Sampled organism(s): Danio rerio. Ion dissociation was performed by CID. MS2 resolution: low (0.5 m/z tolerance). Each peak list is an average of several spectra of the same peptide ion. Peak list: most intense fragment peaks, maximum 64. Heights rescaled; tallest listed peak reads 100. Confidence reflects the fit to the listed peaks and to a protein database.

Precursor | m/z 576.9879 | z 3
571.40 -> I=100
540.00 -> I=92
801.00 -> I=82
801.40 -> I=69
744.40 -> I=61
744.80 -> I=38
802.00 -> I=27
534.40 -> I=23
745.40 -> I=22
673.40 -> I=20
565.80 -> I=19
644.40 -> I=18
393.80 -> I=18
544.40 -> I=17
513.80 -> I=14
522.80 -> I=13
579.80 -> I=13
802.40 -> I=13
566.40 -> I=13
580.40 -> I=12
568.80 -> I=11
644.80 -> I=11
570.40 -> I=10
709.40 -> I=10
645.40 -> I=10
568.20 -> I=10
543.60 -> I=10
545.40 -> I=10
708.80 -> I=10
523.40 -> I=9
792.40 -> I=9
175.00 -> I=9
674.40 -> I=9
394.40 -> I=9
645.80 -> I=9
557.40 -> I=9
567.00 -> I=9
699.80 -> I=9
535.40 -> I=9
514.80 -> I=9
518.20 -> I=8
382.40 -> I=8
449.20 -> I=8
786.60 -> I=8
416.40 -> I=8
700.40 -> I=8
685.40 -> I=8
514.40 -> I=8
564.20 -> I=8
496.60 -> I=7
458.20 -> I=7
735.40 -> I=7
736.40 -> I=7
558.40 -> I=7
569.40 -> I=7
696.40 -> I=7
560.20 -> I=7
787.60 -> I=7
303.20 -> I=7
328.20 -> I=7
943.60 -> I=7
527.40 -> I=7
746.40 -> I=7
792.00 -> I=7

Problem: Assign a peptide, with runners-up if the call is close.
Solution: KLAEKDEEIEQIKR
How sure: 99%

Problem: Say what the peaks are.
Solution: y1 at 175.00, y2 at 303.20, y6(2+) at 393.80, y3 at 416.40, y7(2+) at 458.20, y8(2+) at 522.80, y4-NH3 at 527.40, y4 at 544.40, b5 at 570.40, precursor-H2O(3+) at 571.40, y9(2+) at 580.40, y10(2+) at 644.40, y5 at 673.40, y5 M+1 at 674.40, b6 at 685.40, y11(2+) at 708.80, y12-H2O(2+) at 735.40, y12(2+) at 744.40, y6 at 786.60, y13-H2O(2+) at 792.00, y13(2+) at 801.00, b8 at 943.60

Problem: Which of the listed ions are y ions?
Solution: y1, y2, y3, y4, y5, y6, y7, y8, y9, y10, y11, y12 and y13.

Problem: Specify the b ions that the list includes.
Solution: b5, b6 and b8.

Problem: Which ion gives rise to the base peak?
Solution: Peak m/z 571.40 -> precursor-H2O(3+): the whole peptide after loss of water.

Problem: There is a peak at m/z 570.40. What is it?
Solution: The peak at m/z 570.40 comes from b5, that is, the first 5 residues (KLAEK), charge 1+.